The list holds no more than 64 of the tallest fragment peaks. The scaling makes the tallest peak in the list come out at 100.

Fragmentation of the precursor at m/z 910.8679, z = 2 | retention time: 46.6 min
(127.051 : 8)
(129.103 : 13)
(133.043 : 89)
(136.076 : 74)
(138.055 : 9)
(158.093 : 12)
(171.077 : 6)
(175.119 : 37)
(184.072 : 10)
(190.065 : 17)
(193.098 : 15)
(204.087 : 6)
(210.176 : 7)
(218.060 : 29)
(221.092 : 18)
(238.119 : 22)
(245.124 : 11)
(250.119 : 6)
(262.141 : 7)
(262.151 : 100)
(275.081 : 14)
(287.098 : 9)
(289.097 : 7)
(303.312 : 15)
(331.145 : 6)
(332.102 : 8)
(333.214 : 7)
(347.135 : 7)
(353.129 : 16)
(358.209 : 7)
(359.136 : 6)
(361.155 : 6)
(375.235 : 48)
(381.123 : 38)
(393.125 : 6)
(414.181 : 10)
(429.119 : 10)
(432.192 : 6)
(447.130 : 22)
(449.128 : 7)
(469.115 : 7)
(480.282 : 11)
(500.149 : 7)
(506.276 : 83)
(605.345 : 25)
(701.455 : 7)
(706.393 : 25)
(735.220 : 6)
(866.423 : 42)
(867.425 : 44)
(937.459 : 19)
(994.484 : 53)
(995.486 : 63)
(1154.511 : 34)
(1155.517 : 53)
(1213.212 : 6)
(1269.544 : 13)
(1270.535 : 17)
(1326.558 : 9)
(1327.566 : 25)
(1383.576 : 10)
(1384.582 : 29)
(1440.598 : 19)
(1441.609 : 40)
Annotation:
* 175.119 = y1 +R
* 262.151 = y2 +S
* 375.235 = y3 +I
* 506.276 = y4 +M
* 605.345 = y5 +V
* 706.393 = y6 +T
* 866.423 = y7 +C[+57.0215]
* 937.459 = y8 +A
* 994.484 = y9 +G
* 1154.511 = y10 +C[+57.0215]
* 1269.544 = y11 +D
* 1326.558 = y12 +G
* 1383.576 = y13 +G
* 1440.598 = y14 +G
* 221.092 = b2 +YG
* 381.123 = b3 +C[+57.0215]
* 158.093 = y1-NH3
* 245.124 = y2-NH3
* 358.209 = y3-NH3
* 193.098 = a2
* 353.129 = a3
* 190.065 = internal GC[+57.0215]-CO
* 218.060 = internal GC[+57.0215]
* 275.081 = internal GC[+57.0215]G
* 287.098 = internal GGGD
* 289.097 = internal C[+57.0215]GA
* 332.102 = internal GC[+57.0215]GG
* 361.155 = internal C[+57.0215]TV
* 432.192 = internal AC[+57.0215]TV
* 449.128 = internal C[+57.0215]GAC[+57.0215]
* 133.043 = immonium C(cam)
* 136.076 = immonium Y
* 867.425 = y7 M+1
* 995.486 = y9 M+1
Candidate: YGC[+57.0215]GGGDC[+57.0215]GAC[+57.0215]TVMISR 99%
Mass error: +5.6 ppm
Matched intensity: 72%
Bond coverage: 15 of 16
Organism: Mus musculus
Order taken from the database: Y1-G2

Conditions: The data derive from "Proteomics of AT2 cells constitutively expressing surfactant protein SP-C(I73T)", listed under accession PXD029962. Derived from Mus musculus. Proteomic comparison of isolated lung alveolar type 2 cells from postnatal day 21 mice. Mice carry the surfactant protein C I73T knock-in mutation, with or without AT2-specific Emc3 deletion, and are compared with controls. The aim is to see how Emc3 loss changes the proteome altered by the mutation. Proteins were cut into peptides with trypsin. Spectra from Q Exactive HF, fragmentation method HCD.